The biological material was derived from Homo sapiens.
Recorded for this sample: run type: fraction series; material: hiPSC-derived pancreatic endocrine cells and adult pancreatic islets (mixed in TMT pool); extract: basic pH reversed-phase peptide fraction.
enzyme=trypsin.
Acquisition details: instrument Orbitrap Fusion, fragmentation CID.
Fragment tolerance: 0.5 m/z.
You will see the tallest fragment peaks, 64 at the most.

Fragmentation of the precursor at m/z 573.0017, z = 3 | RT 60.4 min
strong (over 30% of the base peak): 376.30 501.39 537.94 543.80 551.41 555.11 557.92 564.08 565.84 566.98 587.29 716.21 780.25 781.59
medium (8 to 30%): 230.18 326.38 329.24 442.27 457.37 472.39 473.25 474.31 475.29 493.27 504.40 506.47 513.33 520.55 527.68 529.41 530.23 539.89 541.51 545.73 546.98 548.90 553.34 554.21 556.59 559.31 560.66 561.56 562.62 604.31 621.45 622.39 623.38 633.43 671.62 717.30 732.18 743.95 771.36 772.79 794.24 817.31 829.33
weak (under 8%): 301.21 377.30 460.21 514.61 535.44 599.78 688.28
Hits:
* (tmt)-LEDELRQEVK(tmt) (99%)
Chemical formula: C69[13C]8H131N17[15N]2O24
Theoretical neutral mass: 1715.9823 Da
Intensity explained: 25%
Backbone bonds with an ion: 8 of 9
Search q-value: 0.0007
From protein: Kinesin-like protein KIF14 (KIF14, Q15058)
Organism: Homo sapiens
Observed mass: 1715.983 Da
Assigned peaks: y_1 at 376.30, y_2 at 475.29, y_3 at 604.31, y_6^2 at 501.39, y_7^2 at 565.84, b_2 at 472.39, b_3 at 587.29, b_4 at 716.21, b_5 at 829.33, b_6^2 at 493.27, b_9^2 at 671.62, a_3 at 559.31, y_1 M+1 at 377.30, b_4 M+1 at 717.30